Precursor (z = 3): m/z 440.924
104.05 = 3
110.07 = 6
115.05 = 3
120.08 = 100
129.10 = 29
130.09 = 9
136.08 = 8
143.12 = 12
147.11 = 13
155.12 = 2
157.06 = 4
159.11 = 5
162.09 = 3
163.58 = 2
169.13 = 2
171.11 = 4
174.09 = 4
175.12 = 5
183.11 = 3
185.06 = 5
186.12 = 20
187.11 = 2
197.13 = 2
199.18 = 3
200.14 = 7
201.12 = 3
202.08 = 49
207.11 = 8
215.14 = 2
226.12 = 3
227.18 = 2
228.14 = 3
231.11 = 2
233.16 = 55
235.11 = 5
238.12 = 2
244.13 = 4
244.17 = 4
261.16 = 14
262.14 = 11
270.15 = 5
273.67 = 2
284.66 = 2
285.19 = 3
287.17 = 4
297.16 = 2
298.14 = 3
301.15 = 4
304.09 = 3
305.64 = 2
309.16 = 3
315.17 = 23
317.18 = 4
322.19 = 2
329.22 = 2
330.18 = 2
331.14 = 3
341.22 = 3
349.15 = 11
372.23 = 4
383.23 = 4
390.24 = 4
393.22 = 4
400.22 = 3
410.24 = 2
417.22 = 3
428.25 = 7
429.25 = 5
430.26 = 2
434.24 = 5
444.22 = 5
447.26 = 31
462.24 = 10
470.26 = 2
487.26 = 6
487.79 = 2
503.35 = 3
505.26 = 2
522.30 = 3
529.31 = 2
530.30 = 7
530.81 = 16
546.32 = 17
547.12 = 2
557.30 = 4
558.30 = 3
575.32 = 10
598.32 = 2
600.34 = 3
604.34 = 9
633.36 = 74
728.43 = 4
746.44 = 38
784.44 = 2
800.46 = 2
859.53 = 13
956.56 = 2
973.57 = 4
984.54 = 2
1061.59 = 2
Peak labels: 120.08 is imm(F); 129.10 is y1-H2O+; 130.09 is y1-NH3+; 147.11 is y1+; 174.09 is internal SN-CO; 183.11 is internal LS-H2O; 186.12 is internal GK; 187.11 is y3-NH3++; 199.18 is internal LL-CO; 200.14 is internal NL-CO; 201.12 is internal LS; 202.08 is internal SN; 207.11 is internal FS-CO; 227.18 is internal LL; 228.14 is internal NL; 233.16 is a2+; 235.11 is internal FS; 244.13 is y2-H2O+; 261.16 is b2+; 262.14 is y2+; 273.67 is y5++; 285.19 is internal VGK; 297.16 is internal SNL-H2O; 301.15 is internal GKN[Deamidated]; 315.17 is internal SNL; 317.18 is y6++; 330.18 is b3-H2O+; 331.14 is internal FSN-H2O; 341.22 is internal NLL; 349.15 is internal FSN; 390.24 is y3+; 400.22 is internal VGKN[Deamidated]; 428.25 is internal SNLL; 429.25 is y4-H2O+; 430.26 is y8++; 434.24 is a4+; 444.22 is b4-H2O+; 447.26 is y4+; 462.24 is b4+; 530.81 is y10++; 546.32 is y5+; 558.30 is b5-NH3+; 575.32 is b5+; 604.34 is y11++; 633.36 is y6+; 728.43 is y7-H2O+; 746.44 is y7+; 859.53 is y8+; 973.57 is y9+
Putative peptide: LFSNLLSVGKN[Deamidated]K
Confidence in the match: confident
Next best: -
Chemical formula: C60H101N15O18
Calculated mass: 1319.7449 Da
Explained intensity: 80%
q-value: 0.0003
Observed mass: 1319.750 Da

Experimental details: The biological source of the sample is Maribacter sp. MAR_2009_72. Enzyme: trypsin. The fragmentation method was HCD, and the measurements were made on Q Exactive HF.